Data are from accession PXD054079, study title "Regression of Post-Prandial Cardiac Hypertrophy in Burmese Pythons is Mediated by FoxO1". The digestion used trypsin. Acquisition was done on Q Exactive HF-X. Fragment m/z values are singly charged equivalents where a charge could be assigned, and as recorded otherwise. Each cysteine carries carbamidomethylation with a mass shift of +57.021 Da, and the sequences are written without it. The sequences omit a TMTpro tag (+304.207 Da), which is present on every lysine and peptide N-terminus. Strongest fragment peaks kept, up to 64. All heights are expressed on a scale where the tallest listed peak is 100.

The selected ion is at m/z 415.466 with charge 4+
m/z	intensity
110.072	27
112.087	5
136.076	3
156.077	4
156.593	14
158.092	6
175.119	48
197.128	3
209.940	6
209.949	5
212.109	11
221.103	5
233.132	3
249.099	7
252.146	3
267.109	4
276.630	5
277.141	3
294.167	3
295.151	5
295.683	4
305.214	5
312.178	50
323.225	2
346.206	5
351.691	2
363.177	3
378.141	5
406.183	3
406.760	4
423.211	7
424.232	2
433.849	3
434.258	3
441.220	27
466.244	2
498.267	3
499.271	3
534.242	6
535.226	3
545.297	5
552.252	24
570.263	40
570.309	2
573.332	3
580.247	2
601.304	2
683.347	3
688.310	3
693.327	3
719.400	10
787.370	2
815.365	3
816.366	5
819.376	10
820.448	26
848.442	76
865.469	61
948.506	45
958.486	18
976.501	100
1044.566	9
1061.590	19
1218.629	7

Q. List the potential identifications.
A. EREEQIEEHR
Estimated confidence: almost certain, 99%

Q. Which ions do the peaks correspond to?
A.
- y1, 175.119
- y2, 312.178
- y2^2, 156.593
- y3, 441.220
- y4, 570.263
- y5, 683.347
- b1, 434.258
- b2^2, 295.683
- b3, 719.400
- b4, 848.442
- b5, 976.501
- b6^2, 545.297
- b7, 1218.629
- y1-NH3, 158.092
- y2-H2O, 294.167
- y2-NH3, 295.151
- y3-H2O, 423.211
- y3-H2O^2, 212.109
- y4-H2O, 552.252
- y4-H2O^2, 276.630
- b2-NH3, 573.332
- b3-NH3^2, 351.691
- b5-H2O, 958.486
- b7-NH3^2, 601.304
- a4, 820.448
- a5, 948.506
- int EH-H2O, 249.099
- int EH, 267.109
- H immonium, 110.072
- R-NH3 immonium, 112.087
- tag ion, 305.214

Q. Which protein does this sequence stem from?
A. Drebrin (DBN1, A0A9F2NGA0), residues 227 to 236.

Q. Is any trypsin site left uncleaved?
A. 1 missed: after R2.